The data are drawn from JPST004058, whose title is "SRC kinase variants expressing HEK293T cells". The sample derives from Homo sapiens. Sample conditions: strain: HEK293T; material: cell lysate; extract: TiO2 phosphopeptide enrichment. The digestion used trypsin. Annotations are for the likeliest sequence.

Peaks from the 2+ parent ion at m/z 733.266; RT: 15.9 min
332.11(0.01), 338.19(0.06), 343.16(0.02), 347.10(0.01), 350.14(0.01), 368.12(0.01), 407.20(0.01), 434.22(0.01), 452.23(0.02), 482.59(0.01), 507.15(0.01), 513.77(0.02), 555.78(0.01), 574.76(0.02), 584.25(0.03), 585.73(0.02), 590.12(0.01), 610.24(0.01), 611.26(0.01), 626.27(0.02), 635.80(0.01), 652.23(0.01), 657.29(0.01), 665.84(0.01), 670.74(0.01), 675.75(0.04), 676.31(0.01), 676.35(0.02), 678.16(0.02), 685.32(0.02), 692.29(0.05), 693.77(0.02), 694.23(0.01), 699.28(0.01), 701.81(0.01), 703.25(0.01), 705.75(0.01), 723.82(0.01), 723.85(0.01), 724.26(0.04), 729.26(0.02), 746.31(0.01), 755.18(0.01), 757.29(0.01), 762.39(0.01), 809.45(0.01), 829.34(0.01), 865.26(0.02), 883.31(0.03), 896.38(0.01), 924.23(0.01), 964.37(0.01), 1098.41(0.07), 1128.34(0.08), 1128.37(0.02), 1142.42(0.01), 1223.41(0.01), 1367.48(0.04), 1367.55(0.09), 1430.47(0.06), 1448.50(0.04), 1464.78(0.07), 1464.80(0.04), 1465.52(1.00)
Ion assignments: y2 +YR = 338.19 | y4 +MD = 584.25 | y5 +D = 699.28 | y5++ = 350.14 | y7 +Y[Phospho]R = 1098.41 | y9++ +HD = 675.75 | b3 +DHD = 368.12 | b8 = 1128.34 | b6-NH3 = 865.26 | p-H2O++ = 724.26 | p = 1465.52
Leading candidate: DHDY[Phospho]RDMDYR
Confidence: 99%
Modifications: phosphorylation on Y4
Chemical formula: C57H81N18O24PS
Protein match: RNA-binding protein 10 (RBM10, P98175)
Residues: 33-42
Residues whose order the peaks leave open: H2-D3, Y4-R5, M7-D8, Y9-R10